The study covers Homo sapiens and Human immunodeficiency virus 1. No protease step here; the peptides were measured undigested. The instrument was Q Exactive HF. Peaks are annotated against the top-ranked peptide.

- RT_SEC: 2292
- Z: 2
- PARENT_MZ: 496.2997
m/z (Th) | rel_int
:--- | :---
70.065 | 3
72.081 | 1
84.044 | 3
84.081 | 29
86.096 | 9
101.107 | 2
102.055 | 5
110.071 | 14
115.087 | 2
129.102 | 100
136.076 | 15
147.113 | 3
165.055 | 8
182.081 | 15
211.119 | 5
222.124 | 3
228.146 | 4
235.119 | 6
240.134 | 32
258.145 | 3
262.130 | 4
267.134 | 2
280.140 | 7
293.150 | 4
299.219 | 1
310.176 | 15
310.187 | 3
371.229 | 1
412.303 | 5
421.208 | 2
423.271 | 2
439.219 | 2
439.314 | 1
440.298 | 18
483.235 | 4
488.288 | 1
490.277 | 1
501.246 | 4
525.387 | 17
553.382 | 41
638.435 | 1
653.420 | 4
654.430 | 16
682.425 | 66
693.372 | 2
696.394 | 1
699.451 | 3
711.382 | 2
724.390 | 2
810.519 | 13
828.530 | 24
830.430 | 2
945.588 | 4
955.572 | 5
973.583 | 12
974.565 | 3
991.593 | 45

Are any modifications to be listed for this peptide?
Nope.

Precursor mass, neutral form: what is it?
990.585 Da, found by subtracting 1.00728 from the m/z and multiplying the difference by 2.

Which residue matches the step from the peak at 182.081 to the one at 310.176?
The gap amounts to 128.095; the matching residue is lysine (K) at residue mass 128.095.

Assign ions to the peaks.
72.081 = V immonium; 84.044 = E-H2O immonium; 84.081 = K-NH3 immonium; 86.096 = L/I immonium; 101.107 = K immonium; 102.055 = E immonium; 136.076 = Y immonium; 182.081 = y(1); 211.119 = b(2)-NH3; 228.146 = b(2); 293.150 = y(2)-NH3; 299.219 = a(3); 310.176 = y(2); 310.187 = b(3)-NH3; 371.229 = internal IEK; 412.303 = a(4); 421.208 = y(3)-H2O; 423.271 = b(4)-NH3; 439.219 = y(3); 440.298 = b(4); 525.387 = a(5); 553.382 = b(5); 654.430 = a(6); 682.425 = b(6); 810.519 = b(7); 991.593 = prec

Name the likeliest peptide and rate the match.
ARVIIEKY
Reliability: 99%
Likely also present: AAHPLPHTF, 2+, precursor 495.76. Ions: 267.134 = y(2); 280.140 = b(3); 490.277 = b(5); 501.246 = y(4); 711.382 = y(6); 724.390 = b(7)